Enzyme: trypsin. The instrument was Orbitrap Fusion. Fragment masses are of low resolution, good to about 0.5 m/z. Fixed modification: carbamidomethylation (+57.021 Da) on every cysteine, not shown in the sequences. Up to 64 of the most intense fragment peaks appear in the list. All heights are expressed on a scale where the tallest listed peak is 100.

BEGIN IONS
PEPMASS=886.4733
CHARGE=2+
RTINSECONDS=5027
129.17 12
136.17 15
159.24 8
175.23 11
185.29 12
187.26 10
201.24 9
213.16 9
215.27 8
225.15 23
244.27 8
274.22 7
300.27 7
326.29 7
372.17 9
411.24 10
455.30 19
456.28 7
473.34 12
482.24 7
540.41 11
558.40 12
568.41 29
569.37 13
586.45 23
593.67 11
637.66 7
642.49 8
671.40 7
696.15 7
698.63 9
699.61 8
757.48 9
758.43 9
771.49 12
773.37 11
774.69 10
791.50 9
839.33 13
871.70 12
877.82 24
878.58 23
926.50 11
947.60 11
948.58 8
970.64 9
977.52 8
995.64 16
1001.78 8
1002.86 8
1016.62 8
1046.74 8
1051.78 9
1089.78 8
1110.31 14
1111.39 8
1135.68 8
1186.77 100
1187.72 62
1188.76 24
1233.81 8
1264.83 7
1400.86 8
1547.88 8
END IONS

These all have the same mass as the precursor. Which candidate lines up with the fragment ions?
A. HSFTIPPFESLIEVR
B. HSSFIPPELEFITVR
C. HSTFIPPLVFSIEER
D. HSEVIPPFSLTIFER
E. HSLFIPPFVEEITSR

Result: A, HSFTIPPFESLIEVR. b and y ions with a match: 12 for A, 9 for B, 10 for C, 4 for D and 4 for E.

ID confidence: 99%
Annotated peaks: 175.23 -> y1, 274.22 -> y2, 1089.78 -> y9, 1186.77 -> y10, 1400.86 -> y12, 1547.88 -> y13, 774.69 -> y13^2, 225.15 -> b2, 372.17 -> b3, 473.34 -> b4, 586.45 -> b5, 455.30 -> b4-18, 568.41 -> b5-18, 558.40 -> a5, 877.82 -> prec-18^2, 569.37 -> b5-18+i, 1187.72 -> y10+i